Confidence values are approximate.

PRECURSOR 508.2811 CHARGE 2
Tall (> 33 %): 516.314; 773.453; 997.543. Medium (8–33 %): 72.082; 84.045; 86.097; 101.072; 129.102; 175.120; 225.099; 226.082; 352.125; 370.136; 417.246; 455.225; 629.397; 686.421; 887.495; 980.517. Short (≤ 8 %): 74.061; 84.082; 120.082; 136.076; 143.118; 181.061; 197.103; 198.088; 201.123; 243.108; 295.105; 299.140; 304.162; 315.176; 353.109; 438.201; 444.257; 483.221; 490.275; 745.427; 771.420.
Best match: QNSGIVLER - 0.99
PTMs: none; Theoretical neutral mass: 1014.5458 Da; Explained intensity: 58%; Bond coverage: 8 of 8; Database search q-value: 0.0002; Source protein: Transcription factor E4F1 (E4F1, Q66K89); Location: 376-384; Species: Homo sapiens; Precursor neutral mass: 1014.548 Da; Order not shown by the fragments: none
Annotated peaks: y1 +R (175.120) | y2 +E (304.162) | y3 +L (417.246) | y4 +V (516.314) | y5 +I (629.397) | y6 +G (686.421) | y7 +S (773.453) | y8 +N (887.495) | b2 +QN (243.108) | b2-H2O (225.099) | b2-NH3 (226.082) | b4-NH3 (370.136) | b5-NH3 (483.221) | a1 (101.072) | immonium V (72.082) | immonium E-H2O (84.045) | immonium L/I (86.097)

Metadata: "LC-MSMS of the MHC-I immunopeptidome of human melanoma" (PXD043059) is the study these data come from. Organism of origin: Homo sapiens. Sample details: extract: MHC class I immunoprecipitated peptides. A protease was not used on the sample before the peptides were measured. Data were collected on orbitrap.